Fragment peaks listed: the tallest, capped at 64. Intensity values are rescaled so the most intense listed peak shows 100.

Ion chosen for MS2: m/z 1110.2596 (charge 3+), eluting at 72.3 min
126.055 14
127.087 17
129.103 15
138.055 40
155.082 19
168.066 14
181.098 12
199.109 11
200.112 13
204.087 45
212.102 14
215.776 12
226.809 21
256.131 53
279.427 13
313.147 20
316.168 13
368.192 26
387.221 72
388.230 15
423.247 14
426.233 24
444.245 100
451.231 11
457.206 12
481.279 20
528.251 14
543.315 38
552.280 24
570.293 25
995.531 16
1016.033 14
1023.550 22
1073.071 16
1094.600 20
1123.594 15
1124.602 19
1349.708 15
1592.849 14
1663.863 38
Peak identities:
127.09,a2
155.08,b2
181.10,int. TP-H2O
199.11,int. TP
212.10,int. PN
256.13,int. GPT
316.17,int. MIA
368.19,int. PGVN
387.22,y4
426.23,y5-H2O
444.25,y5
451.23,b5-H2O
481.28,int. PGVNI
528.25,int. PDMIA
543.32,y6
552.28,b6-H2O
570.29,b6
1016.03,b20^2
1349.71,b27-NH3^2
1592.85,b15
1663.86,b16
What it could be:
1) GPNSITPEVLKPDMIAPGVNILAGWSGAVGPTGL | toss-up
Measured neutral mass: 3327.757 Da

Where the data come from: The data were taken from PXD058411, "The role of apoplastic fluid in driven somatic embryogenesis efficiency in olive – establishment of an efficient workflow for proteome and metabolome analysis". Derived from Olea europaea subsp. europaea. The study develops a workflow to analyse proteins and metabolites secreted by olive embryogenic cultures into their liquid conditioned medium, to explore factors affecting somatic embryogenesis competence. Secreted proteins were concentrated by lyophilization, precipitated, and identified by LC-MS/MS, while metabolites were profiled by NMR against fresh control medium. The sample: strain: cultivar Galega vulgar, embryogenic line; material: conditioned culture medium (secretome). The protein sample was treated with trypsin for digestion. Mass spectrometer: Orbitrap Exploris 240.